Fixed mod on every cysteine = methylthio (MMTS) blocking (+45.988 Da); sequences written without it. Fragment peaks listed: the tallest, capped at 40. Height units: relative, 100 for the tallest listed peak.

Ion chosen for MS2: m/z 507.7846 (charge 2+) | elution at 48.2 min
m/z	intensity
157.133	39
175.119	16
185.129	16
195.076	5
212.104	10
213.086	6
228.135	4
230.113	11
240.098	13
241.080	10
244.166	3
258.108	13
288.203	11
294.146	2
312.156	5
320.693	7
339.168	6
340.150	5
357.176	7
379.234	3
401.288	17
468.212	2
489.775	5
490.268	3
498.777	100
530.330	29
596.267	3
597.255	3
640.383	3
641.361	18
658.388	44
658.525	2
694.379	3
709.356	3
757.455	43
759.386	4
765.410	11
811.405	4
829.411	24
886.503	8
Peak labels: [(175.119, "y_1 +R"), (288.203, "y_2 +L"), (401.288, "y_3 +L"), (530.330, "y_4 +E"), (658.388, "y_5 +Q"), (757.455, "y_6 +V"), (379.234, "y_6++"), (886.503, "y_7 +E"), (258.108, "b_2 +QE"), (357.176, "b_3 +V"), (640.383, "y_5-H2O"), (641.361, "y_5-NH3"), (320.693, "y_5-H2O++"), (240.098, "b_2-H2O"), (241.080, "b_2-NH3"), (339.168, "b_3-H2O"), (340.150, "b_3-NH3"), (468.212, "b_4-NH3"), (596.267, "b_5-H2O"), (597.255, "b_5-NH3"), (709.356, "b_6-H2O"), (230.113, "a_2"), (498.777, "prec-H2O++"), (228.135, "VQ internal")]
ID: QEVQELLR
Estimated probability: 99%
Next best: none
Calculated monoisotopic mass: 1013.5506 Da
Precursor error: +4.0 ppm
Cleavages seen: 7 of 7
Stretches of unproven order: none

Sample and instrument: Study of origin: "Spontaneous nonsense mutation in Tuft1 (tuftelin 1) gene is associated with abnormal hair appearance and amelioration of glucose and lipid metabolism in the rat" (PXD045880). Sampled organism(s): Rattus norvegicus. Sample details: strain: BXH6 recombinant inbred; material: liver; genotype: wild type. Proteins were digested with trypsin. Tandem mass spectra were obtained on Orbitrap Exploris 480 by means of HCD fragmentation.